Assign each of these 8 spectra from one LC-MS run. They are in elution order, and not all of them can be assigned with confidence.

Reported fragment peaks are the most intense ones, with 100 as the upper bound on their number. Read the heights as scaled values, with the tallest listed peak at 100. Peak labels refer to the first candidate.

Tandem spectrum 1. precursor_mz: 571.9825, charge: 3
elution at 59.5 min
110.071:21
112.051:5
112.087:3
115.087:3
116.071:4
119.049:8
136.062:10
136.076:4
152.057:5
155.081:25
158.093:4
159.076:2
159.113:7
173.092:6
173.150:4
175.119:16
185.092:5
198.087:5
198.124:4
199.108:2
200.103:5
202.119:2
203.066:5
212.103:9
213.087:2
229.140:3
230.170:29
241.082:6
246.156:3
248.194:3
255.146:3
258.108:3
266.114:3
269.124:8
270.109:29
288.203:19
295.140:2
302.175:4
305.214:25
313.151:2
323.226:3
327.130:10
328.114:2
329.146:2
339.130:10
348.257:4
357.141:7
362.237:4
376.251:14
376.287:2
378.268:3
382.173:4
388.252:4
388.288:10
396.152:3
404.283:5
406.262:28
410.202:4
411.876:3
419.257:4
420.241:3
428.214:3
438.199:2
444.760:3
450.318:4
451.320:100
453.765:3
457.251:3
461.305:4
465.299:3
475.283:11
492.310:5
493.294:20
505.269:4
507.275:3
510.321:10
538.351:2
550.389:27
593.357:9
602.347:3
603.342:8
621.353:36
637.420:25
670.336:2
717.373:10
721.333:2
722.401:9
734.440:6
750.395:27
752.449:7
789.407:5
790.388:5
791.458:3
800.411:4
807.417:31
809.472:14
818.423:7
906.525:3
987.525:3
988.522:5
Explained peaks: y1 = 451.320, y2 = 550.389, y3 = 637.420, y4 = 752.449, y5 = 809.472, y6 = 906.525, y6++ = 453.765, b1 = 406.262, b2 = 493.294, b3 = 621.353, b4 = 750.395, b5 = 807.417, y4-H2O = 734.440, y5-H2O = 791.458, y6-H2O++ = 444.760, b2-H2O = 475.283, b3-H2O = 603.342, b5-H2O = 789.407, b5-NH3 = 790.388, a1 = 378.268, a2 = 465.299, a3 = 593.357, a4 = 722.401, internal-GP = 155.081, internal-DS = 203.066, internal-GPG = 212.103, internal-QE = 258.108, internal-PGD = 270.109, internal-GPGD = 327.130, internal-PGDS = 357.141, intact tag = 305.214
Candidate peptides: {"[TMTpro]-TSQEGPGDSVK[TMTpro] selected as M+1": "99%"}
PTMs: a TMTpro tag on the N-terminus and a TMTpro tag on K11 | Bonds covered: 10 of 10 | From protein: Kinesin light chain 4 (KLC4, Q9NSK0) | Precursor neutral mass: 1712.926 Da (M+1 peak) | Residues the ladder does not order: none

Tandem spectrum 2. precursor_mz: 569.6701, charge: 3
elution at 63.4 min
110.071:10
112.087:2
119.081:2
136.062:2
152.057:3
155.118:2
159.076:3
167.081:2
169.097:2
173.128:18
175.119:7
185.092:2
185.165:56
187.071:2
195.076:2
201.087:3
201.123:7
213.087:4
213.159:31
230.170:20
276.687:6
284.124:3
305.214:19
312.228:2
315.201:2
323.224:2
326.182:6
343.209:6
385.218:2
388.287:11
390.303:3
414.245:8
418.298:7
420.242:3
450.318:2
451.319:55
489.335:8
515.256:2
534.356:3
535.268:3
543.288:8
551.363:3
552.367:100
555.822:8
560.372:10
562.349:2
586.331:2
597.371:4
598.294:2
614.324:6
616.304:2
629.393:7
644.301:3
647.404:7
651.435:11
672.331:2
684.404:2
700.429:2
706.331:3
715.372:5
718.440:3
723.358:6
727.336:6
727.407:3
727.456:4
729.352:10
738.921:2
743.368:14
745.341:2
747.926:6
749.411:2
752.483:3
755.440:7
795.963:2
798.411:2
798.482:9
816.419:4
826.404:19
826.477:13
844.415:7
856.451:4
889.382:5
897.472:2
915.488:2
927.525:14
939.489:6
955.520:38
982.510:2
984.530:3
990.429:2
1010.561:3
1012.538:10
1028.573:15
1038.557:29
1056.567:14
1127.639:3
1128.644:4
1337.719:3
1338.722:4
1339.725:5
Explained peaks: y1 = 451.319, y2 = 552.367, y2++ = 276.687, y3 = 651.435, y4 = 752.483, y8++ = 555.822, y11++ = 747.926, b2 = 213.159, b3 = 312.228, b5 = 597.371, b6 = 684.404, b7 = 755.440, b8 = 826.477, b9 = 955.520, b10 = 1056.567, y2-H2O = 534.356, y11-H2O++ = 738.921, b10-H2O = 1038.557, a2 = 185.165, a8 = 798.482, a9 = 927.525, a10 = 1028.573, internal-SA = 159.076, internal-TV-CO = 173.128, internal-AE = 201.087, internal-TV = 201.123, internal-VER = 385.218, R-NH3 immonium = 112.087, intact tag = 305.214
Candidate peptides: {"VLVERSAAETVTK[TMTpro]": "99%"}
PTMs: a TMTpro tag on K13 | Mass error: -0.8 ppm | Bonds covered: 10 of 12 | From protein: 10 kDa heat shock protein, mitochondrial (HSPE1, P61604) | Precursor neutral mass: 1705.988 Da | Residues the ladder does not order: V1-L2, E4-R5

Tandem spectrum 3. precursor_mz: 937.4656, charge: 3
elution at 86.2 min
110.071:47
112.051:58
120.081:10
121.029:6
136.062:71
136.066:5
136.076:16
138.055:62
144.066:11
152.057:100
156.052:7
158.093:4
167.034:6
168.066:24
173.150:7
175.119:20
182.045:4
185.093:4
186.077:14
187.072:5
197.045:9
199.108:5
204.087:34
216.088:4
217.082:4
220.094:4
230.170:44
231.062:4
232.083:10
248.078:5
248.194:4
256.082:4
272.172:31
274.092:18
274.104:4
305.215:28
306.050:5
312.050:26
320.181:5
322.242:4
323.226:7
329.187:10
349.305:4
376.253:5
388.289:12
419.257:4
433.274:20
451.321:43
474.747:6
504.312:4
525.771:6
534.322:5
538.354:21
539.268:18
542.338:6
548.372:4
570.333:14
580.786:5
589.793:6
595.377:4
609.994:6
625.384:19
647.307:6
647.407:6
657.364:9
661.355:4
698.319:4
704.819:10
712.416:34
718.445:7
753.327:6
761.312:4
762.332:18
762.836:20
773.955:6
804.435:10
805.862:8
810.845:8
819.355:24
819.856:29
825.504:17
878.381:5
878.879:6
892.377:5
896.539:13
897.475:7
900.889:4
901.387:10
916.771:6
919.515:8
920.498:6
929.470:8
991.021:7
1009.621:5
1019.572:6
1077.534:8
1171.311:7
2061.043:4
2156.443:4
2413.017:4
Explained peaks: y1 = 451.321, y2 = 538.354, y3 = 625.384, y4 = 712.416, y5 = 825.504, y6 = 896.539, y7 = 1009.621, b1 = 433.274, b2 = 570.333, b3 = 657.364, b3++ = 329.187, b4 = 804.435, b6++ = 474.747, b7 = 1077.534, b7++ = 539.268, b8++ = 589.793, b9++ = 647.307, b10++ = 704.819, b11++ = 762.332, b12++ = 819.355, b13++ = 900.889, b3-H2O++ = 320.181, b8-H2O++ = 580.786, b11-H2O++ = 753.327, b12-NH3++ = 810.845, b13-NH3++ = 892.377, a2 = 542.338, internal-SGE = 274.104, H immonium = 110.071, F immonium = 120.081, Y immonium = 136.076, intact tag = 305.215, b11++ M+1 = 762.836, b12++ M+1 = 819.856, b13++ M+1 = 901.387
Candidate peptides: {"[TMTpro]-QHSFSGETDDDNYLALSSSK[TMTpro] selected as M+1": "99%"}
PTMs: a TMTpro tag on the N-terminus and a TMTpro tag on K20 | Bonds covered: 18 of 19 | From protein: A disintegrin and metalloproteinase with thrombospondin motifs 9 (ADAMTS9, Q9P2N4) | Precursor neutral mass: 2809.375 Da (M+1 peak) | Residues the ladder does not order: S5-G6

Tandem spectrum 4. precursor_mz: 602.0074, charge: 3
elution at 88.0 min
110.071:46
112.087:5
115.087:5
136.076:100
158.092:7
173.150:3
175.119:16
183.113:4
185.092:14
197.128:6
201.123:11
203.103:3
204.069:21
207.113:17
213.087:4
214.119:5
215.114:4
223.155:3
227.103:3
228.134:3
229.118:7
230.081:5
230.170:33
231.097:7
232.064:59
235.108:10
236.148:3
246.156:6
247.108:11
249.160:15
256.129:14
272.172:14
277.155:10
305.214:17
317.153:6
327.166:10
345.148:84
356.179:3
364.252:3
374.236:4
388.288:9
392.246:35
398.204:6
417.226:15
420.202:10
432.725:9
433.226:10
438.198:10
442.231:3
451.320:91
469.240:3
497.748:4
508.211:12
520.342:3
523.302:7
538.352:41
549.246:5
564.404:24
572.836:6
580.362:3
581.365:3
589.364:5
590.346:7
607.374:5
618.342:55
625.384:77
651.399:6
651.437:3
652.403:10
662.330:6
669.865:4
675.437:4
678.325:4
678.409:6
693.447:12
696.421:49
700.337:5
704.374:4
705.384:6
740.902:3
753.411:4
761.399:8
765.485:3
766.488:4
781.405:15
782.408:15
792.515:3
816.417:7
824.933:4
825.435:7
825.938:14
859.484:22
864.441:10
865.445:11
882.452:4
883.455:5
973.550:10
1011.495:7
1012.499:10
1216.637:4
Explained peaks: y1 = 451.320, y2 = 564.404, y3 = 693.447, y4 = 792.515, b1 = 392.246, b3 = 618.342, b4 = 781.405, b5 = 882.452, b6 = 1011.495, y3-H2O = 675.437, b5-H2O = 864.441, a1 = 364.252, a3 = 590.346, a4 = 753.411, Y immonium = 136.076, intact tag = 305.214, b4 M+1 = 782.408, b5-H2O M+1 = 865.445, b5 M+1 = 883.455, b6 M+1 = 1012.499
Candidate peptides: {"[TMTpro]-SPEYTEVELK[TMTpro] selected as M+1": "99%"}
PTMs: a TMTpro tag on the N-terminus and a TMTpro tag on K10 | Bonds covered: 8 of 9 | From protein: RNA-binding protein 20 (RBM20, Q5T481) | Precursor neutral mass: 1803.000 Da (M+1 peak) | Residues the ladder does not order: P2-E3

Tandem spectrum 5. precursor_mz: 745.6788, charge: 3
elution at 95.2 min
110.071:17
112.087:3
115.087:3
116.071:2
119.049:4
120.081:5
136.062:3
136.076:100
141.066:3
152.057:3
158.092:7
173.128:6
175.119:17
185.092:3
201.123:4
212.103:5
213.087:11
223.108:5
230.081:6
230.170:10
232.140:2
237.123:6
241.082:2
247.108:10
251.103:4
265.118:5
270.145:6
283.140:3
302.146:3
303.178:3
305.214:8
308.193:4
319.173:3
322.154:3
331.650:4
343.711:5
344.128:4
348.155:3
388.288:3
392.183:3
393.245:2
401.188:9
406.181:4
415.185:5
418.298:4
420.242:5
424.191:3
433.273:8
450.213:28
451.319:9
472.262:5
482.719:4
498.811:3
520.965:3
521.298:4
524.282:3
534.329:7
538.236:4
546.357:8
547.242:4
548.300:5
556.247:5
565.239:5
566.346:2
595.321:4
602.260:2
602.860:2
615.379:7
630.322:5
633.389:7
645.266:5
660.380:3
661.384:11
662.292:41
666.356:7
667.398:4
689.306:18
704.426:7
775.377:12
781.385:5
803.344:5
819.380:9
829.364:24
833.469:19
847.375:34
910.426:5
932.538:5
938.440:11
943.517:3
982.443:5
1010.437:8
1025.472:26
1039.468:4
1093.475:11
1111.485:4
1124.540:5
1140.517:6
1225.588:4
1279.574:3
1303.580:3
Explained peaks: y1 = 175.119, y2 = 232.140, y3 = 319.173, y4 = 450.213, y5 = 565.239, y6 = 662.292, y6++ = 331.650, y7 = 775.377, y8 = 938.440, y9 = 1025.472, y10 = 1124.540, y11 = 1225.588, b1 = 420.242, b4 = 689.306, b6 = 847.375, b7 = 1010.437, b8 = 1111.485, y1-NH3 = 158.092, y3-NH3 = 302.146, y6-NH3 = 645.266, b6-H2O = 829.364, b8-H2O = 1093.475, b10-H2O = 1279.574, a6 = 819.380, a7 = 982.443, internal-TV-CO = 173.128, internal-PD-CO = 185.092, internal-TV = 201.123, internal-PD = 213.087, internal-SY-CO = 223.108, internal-TY-CO = 237.123, internal-TY-H2O = 247.108, internal-SY = 251.103, internal-TY = 265.118, internal-PDM = 344.128, R-NH3 immonium = 112.087, Y immonium = 136.076, intact tag = 305.214
Candidate peptides: {"[TMTpro]-DN[Ammonia-loss]GDGTYTVSYLPDMSGR": "70%"}
Precursor neutral mass: 2234.015 Da

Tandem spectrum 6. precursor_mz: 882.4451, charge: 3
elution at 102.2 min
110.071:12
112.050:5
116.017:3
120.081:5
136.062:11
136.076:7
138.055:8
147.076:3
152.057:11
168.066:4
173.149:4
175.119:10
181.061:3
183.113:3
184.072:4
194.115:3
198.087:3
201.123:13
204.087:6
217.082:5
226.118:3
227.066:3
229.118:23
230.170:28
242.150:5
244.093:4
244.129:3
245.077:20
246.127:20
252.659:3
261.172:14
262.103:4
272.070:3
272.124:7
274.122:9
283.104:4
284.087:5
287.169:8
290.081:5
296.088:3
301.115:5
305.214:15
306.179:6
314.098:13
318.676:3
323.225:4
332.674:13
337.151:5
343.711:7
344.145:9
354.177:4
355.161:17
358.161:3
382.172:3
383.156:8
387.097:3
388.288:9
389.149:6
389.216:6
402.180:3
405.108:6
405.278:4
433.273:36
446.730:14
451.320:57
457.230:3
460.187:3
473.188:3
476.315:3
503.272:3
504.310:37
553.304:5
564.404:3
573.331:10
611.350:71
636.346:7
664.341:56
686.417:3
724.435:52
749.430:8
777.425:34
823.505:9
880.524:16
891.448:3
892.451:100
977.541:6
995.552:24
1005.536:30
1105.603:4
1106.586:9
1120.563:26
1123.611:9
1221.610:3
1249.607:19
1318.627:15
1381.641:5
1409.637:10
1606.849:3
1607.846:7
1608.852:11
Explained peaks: y1 = 451.320, y2 = 611.350, y2++ = 306.179, y3 = 724.435, y4 = 823.505, y5 = 880.524, y6 = 995.552, y7 = 1123.611, b1 = 433.273, b2 = 504.310, b3 = 664.341, b4 = 777.425, b5 = 892.451, b6 = 1005.536, b7 = 1120.563, b8 = 1249.607, b9 = 1409.637, y7-NH3 = 1106.586, a1 = 405.278, a2 = 476.315, a3 = 636.346, a4 = 749.430, a6 = 977.541, a8 = 1221.610, a9 = 1381.641, internal-ID-CO = 201.123, internal-DE-CO = 217.082, internal-DE-H2O = 227.066, internal-ID = 229.118, internal-IQ = 242.150, internal-QN[Deamidated] = 244.093, internal-DE = 245.077, internal-C[Carbamidomethyl]I-CO = 246.127, internal-EC[Carbamidomethyl]-H2O = 272.070, internal-N[Deamidated]GV = 272.124, internal-C[Carbamidomethyl]I = 274.122, internal-EC[Carbamidomethyl] = 290.081, internal-QN[Deamidated]G = 301.115, internal-DID = 344.145, internal-IDE = 358.161, internal-DEC[Carbamidomethyl]-H2O = 387.097, internal-C[Carbamidomethyl]ID = 389.149, internal-C[Carbamidomethyl]IQ = 402.180, internal-DEC[Carbamidomethyl] = 405.108, internal-IDID = 457.230, internal-AC[Carbamidomethyl]ID = 460.187, internal-DIDE = 473.188, intact tag = 305.214
Candidate peptides: {"[TMTpro]-QAC[Carbamidomethyl]IDIDEC[Carbamidomethyl]IQN[Deamidated]GVLC[Carbamidomethyl]K[TMTpro]": "90%"}
PTMs: a TMTpro tag on the N-terminus, carbamidomethylation on C3, carbamidomethylation on C9, deamidation on N12, carbamidomethylation on C16 and a TMTpro tag on K17 | Mass error: -0.8 ppm | Bonds covered: 16 of 16 | From protein: Fibrillin-2 (FBN2, P35556) | Precursor neutral mass: 2644.313 Da | Residues the ladder does not order: none

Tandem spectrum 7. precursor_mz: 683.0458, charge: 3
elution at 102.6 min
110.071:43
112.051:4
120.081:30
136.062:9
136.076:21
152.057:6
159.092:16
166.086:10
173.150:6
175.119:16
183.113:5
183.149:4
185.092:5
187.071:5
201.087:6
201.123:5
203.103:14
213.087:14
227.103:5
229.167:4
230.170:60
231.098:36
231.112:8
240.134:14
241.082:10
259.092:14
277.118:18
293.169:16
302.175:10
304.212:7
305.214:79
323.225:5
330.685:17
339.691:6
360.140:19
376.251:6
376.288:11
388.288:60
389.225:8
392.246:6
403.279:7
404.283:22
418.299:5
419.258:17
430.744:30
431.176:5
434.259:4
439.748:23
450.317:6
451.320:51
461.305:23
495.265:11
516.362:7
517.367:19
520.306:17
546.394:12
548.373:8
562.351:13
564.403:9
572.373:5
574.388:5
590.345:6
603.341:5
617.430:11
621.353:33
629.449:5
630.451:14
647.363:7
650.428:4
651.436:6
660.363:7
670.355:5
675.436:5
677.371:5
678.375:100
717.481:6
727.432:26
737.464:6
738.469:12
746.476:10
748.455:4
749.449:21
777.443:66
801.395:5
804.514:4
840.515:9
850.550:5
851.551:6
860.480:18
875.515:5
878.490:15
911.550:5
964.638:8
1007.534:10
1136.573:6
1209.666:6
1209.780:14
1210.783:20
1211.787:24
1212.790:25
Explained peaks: y1 = 166.086, y3 = 727.432, y4 = 840.515, y5 = 911.550, b1 = 419.258, b2 = 520.306, b3 = 621.353, b4 = 678.375, b5 = 777.443, b6 = 878.490, b7 = 1007.534, b8 = 1136.573, y2-H2O = 277.118, b3-H2O = 603.341, b4-H2O = 660.363, b6-H2O = 860.480, a5 = 749.449, p-NH3+++ = 677.371, internal-TEE = 360.140, internal-TEEA = 431.176, internal-ALK[TMTpro] = 617.430, internal-LK[TMTpro]E = 675.436, internal-EALK[TMTpro] = 746.476, F immonium = 120.081, intact tag = 305.214
Candidate peptides: {"[TMTpro]-NTTGVTEEALK[TMTpro]EF": "99%"}
PTMs: a TMTpro tag on the N-terminus and a TMTpro tag on K11 | Mass error: +1.2 ppm | Bonds covered: 11 of 12 | From protein: Spectrin alpha chain, non-erythrocytic 1 (SPTAN1, Q13813) | Precursor neutral mass: 2046.116 Da | Peptide ends: one end was not made by the enzyme | Residues the ladder does not order: K11-E12

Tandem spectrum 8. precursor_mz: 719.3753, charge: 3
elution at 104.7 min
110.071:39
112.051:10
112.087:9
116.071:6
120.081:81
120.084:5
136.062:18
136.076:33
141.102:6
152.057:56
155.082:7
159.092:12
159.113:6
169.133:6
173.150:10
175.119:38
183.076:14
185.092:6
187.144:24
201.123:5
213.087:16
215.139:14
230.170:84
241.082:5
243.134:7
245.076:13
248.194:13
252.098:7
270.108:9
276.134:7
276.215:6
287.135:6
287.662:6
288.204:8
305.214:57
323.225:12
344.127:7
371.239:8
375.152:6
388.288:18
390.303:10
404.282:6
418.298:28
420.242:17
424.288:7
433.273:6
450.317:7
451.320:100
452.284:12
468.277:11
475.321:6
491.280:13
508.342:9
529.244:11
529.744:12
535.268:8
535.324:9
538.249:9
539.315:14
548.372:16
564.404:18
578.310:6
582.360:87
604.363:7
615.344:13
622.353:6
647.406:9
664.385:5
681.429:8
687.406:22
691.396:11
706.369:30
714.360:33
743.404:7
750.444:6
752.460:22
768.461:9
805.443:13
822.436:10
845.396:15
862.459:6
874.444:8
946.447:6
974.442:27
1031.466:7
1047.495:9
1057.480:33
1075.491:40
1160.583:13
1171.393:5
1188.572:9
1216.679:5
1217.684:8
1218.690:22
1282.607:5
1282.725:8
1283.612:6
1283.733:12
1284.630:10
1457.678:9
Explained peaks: y1 = 451.320, y2 = 582.360, y3 = 681.429, y4 = 768.461, b2 = 215.139, b3 = 371.239, b6 = 714.360, b7 = 845.396, b8 = 974.442, b9 = 1075.491, b9++ = 538.249, b10 = 1188.572, y4-H2O = 750.444, b9-H2O = 1057.480, b9-H2O++ = 529.244, b13-H2O = 1457.678, a2 = 187.144, a8 = 946.447, a9 = 1047.495, a10 = 1160.583, internal-PMD = 344.127, R-NH3 immonium = 112.087, intact tag = 305.214, b9-H2O++ M+1 = 529.744
Candidate peptides: {"TIRPMDMETIEASVMK[TMTpro]": "99%"}
PTMs: a TMTpro tag on K16 | Mass error: +1.3 ppm | Bonds covered: 11 of 15 | From protein: Pyruvate dehydrogenase E1 component subunit beta, mitochondrial (PDHB, P11177) | Precursor neutral mass: 2155.104 Da | Residues the ladder does not order: T1-I2, P4-D6, E11-A12

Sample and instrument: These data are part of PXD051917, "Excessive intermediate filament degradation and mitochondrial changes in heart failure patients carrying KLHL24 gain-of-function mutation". Material from Homo sapiens was analysed. Digestion enzyme: trypsin. Fragmentation: HCD; instrument: Orbitrap Exploris 480.